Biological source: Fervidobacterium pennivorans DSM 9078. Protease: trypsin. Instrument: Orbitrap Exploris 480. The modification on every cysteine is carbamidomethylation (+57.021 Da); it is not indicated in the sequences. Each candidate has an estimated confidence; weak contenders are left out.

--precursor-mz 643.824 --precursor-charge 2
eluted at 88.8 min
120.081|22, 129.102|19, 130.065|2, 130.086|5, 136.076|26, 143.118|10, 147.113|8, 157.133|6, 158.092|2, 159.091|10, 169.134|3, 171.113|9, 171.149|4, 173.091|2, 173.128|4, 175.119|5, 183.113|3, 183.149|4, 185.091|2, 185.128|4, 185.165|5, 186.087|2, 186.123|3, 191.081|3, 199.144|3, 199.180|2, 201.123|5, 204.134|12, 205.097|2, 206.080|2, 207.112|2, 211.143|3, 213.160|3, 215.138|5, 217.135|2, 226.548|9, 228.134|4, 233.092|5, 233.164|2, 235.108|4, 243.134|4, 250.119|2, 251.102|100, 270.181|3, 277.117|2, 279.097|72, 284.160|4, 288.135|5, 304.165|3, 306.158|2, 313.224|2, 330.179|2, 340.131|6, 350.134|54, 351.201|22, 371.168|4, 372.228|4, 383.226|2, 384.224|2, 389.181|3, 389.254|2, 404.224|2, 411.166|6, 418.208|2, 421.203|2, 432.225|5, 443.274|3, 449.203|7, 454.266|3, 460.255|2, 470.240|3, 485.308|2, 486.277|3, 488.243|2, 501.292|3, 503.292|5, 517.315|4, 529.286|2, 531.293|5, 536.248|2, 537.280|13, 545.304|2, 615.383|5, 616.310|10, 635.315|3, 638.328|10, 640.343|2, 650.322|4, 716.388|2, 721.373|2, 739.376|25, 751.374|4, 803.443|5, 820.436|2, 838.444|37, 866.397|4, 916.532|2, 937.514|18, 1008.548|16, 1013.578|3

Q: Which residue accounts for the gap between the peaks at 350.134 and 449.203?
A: Between the peaks lies a gap of 99.069, matching valine (V), for which the residue mass is 99.068.

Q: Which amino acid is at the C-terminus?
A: Lysine, K.

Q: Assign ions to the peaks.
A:
147.113 → y1 +K
204.134 → y2 +G
351.201 → y3 +F
537.280 → y4 +W
638.328 → y5 +T
739.376 → y6 +T
838.444 → y7 +V
937.514 → y8 +V
1008.548 → y9 +A
279.097 → b2 +DY
350.134 → b3 +A
449.203 → b4 +V
129.102 → y1-H2O
130.086 → y1-NH3
186.123 → y2-H2O
820.436 → y7-H2O
460.255 → y8-H2O²⁺
251.102 → a2
635.315 → p-NH3²⁺
143.118 → internal AV-CO
171.113 → internal AV
171.149 → internal VV-CO
173.128 → internal VT-CO
183.113 → internal VT-H2O
199.144 → internal VV
201.123 → internal VT
205.097 → internal FG
207.112 → internal YA-CO
235.108 → internal YA
270.181 → internal AVV
288.135 → internal TW
371.168 → internal TTW-H2O
389.181 → internal TTW
536.248 → internal TTWF
120.081 → imm(F)
136.076 → imm(Y)
159.091 → imm(W)

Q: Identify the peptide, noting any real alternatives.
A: DYAVVTTWFGK
Estimated confidence: secure, 99%

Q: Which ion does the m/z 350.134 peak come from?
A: m/z 350.134 is labelled b3, which refers to the first 3 residues (DYA), charge 1+.